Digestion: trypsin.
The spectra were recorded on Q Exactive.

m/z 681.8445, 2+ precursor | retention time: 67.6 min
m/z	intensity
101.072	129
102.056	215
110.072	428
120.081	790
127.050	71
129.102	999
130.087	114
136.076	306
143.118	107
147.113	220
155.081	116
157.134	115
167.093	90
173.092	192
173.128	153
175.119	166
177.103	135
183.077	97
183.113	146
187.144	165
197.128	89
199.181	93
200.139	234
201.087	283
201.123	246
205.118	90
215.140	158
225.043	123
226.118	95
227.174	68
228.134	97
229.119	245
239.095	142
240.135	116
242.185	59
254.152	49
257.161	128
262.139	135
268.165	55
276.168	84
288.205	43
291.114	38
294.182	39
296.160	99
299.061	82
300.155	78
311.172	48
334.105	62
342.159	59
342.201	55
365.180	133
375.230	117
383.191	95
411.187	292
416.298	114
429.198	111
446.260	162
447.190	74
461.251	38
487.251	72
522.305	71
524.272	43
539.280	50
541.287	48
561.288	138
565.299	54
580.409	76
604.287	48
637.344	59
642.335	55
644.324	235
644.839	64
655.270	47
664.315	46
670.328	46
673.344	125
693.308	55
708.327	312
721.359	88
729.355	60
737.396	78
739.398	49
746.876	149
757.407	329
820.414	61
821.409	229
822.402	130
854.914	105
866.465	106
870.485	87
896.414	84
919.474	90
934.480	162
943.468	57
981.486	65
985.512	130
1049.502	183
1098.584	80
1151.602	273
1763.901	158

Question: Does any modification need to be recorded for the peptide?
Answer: Yes, oxidation on M7.

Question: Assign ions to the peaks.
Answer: [(147.113, "y(1) +K"), (262.139, "y(2) +D"), (446.260, "y(4) +AI"), (561.288, "y(5) +D"), (708.327, "y(6) +M[Oxidation]"), (821.409, "y(7) +I"), (934.480, "y(8) +L"), (201.087, "b(2) +EA"), (429.198, "b(4) +LD"), (129.102, "y(1)-H2O"), (130.087, "y(1)-NH3"), (644.324, "y(6)-CH4SO"), (757.407, "y(7)-CH4SO"), (183.077, "b(2)-H2O"), (296.160, "b(3)-H2O"), (411.187, "b(4)-H2O"), (524.272, "b(5)-H2O"), (102.056, "a(1)"), (173.092, "a(2)"), (300.155, "int(ALD)"), (334.105, "int(M[Oxidation]DA)"), (342.201, "int(LDL)"), (447.190, "int(IM[Oxidation]DA)")]

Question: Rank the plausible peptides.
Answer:
- EALDLIM[Oxidation]DAIDK (0.99)

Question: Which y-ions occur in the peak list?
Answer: y1, y2, y4, y5, y6, y7 and y8.

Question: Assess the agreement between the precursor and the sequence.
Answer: The m/z calculates to 681.8447, so the error is -0.3 ppm.

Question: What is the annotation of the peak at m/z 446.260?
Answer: For m/z 446.260, the assignment is y(4): the last 4 residues (AIDK), charge 1+.